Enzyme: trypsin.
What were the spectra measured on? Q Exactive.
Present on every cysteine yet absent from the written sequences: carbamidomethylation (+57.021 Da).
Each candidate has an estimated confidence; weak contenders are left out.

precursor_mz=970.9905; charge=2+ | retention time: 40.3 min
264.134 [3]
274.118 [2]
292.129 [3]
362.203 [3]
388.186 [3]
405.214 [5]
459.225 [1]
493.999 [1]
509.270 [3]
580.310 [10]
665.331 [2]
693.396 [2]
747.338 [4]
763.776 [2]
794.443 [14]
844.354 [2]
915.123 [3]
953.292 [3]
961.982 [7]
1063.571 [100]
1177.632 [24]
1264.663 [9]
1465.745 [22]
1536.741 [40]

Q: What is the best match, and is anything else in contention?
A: QYIASNSNPTATIAFGGTK, probability 0.99

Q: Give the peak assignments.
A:
y4 362.20
y5 509.27
y6 580.31
y7 693.40
y8 794.44
y11 1063.57
y12 1177.63
y13 1264.66
y15 1465.75
y16 1536.74
b2 292.13
b3 405.21
b2-H2O 274.12
b3-NH3 388.19
b4-NH3 459.23
b7-NH3 747.34
a2 264.13
precursor-H2O 2+ 961.98

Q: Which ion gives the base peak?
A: m/z 1063.571 corresponds to y11, i.e. the last 11 residues (PTATIAFGGTK), charge 1+.